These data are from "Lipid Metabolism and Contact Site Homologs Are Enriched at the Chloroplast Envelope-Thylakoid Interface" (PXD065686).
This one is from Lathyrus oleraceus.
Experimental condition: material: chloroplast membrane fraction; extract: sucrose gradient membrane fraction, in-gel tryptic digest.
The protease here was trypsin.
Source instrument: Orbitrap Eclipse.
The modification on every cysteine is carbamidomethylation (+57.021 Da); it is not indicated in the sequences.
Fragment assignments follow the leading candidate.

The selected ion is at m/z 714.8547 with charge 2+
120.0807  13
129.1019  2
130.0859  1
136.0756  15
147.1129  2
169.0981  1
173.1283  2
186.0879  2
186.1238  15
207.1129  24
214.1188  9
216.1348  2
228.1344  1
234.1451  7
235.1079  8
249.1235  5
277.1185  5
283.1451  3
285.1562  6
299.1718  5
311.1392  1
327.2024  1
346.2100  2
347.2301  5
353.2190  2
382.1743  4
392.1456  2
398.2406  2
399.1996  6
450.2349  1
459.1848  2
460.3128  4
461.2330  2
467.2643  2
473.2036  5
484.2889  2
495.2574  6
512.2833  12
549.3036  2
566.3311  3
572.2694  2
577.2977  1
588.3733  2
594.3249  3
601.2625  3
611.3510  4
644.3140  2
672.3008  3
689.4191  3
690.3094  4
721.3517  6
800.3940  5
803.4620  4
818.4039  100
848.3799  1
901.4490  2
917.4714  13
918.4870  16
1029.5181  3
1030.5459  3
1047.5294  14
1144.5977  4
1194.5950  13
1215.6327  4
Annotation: y1 +K (147.1129), y2 +S (234.1451), y3 +L (347.2301), y4 +I (460.3128), y5 +Q (588.3733), y6 +T (689.4191), y7 +N (803.4620), y8 +D (918.4870), y9 +E (1047.5294), y10 +F (1194.5950), b2 +AY (235.1079), b3 +F (382.1743), y1-H2O (129.1019), y1-NH3 (130.0859), y2-H2O (216.1348), y9-H2O (1029.5181), a2 (207.1129), internal-FED (392.1456), internal-DNTQ (459.1848), immonium F (120.0807), immonium Y (136.0756)
Assignment: AYFEDNTQILSK [very strong]
Theoretical neutral mass: 1427.6933 Da
Error: +1.1 ppm
From protein: Protein SLOW GREEN 1, chloroplastic (KIW84_061846, A0A9D5A511)
Residues: 340-351
Taxon: Pisum sativum
Measured neutral mass: 1427.695 Da